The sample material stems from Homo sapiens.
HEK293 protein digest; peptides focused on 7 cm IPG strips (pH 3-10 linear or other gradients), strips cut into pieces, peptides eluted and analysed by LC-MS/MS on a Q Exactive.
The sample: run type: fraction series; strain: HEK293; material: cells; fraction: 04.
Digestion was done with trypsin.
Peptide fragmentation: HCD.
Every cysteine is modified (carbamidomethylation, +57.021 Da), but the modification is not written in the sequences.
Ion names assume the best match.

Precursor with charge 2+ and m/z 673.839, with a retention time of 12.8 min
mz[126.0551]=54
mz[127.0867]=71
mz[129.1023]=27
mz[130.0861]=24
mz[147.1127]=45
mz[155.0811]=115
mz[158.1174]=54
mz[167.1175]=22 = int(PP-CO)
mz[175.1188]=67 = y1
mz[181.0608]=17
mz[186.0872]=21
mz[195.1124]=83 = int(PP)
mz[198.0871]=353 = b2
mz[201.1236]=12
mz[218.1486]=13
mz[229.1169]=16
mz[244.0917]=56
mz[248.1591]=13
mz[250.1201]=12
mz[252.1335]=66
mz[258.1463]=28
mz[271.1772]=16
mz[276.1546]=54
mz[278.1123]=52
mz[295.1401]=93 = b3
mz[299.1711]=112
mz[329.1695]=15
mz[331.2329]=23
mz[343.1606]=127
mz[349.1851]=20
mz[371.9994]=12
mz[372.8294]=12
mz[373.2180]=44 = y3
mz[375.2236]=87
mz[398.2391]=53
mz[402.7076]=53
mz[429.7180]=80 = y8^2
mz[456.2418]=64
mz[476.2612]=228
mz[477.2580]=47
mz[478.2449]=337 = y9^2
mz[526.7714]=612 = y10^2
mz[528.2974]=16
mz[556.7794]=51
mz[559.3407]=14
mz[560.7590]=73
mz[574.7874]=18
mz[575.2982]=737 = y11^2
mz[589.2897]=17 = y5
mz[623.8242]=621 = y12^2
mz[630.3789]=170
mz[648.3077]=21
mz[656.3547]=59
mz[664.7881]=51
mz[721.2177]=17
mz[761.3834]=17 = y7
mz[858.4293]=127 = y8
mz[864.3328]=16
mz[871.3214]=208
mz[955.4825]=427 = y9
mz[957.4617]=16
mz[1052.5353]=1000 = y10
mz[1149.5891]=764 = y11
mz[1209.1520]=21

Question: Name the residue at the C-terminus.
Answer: R, arginine.

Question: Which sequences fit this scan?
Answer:
1) (carb)-GPPPPPTASEPTR (99%)

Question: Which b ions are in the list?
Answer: b2 and b3.

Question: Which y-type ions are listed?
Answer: y1, y3, y5, y7, y8, y9, y10, y11 and y12.

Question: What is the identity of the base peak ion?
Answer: The ion at m/z 1052.5353 is y10, corresponding to the last 10 residues (PPPTASEPTR), charge 1+.

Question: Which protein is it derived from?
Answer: Transcription elongation regulator 1 (TCERG1, O14776), residues 1082 to 1094.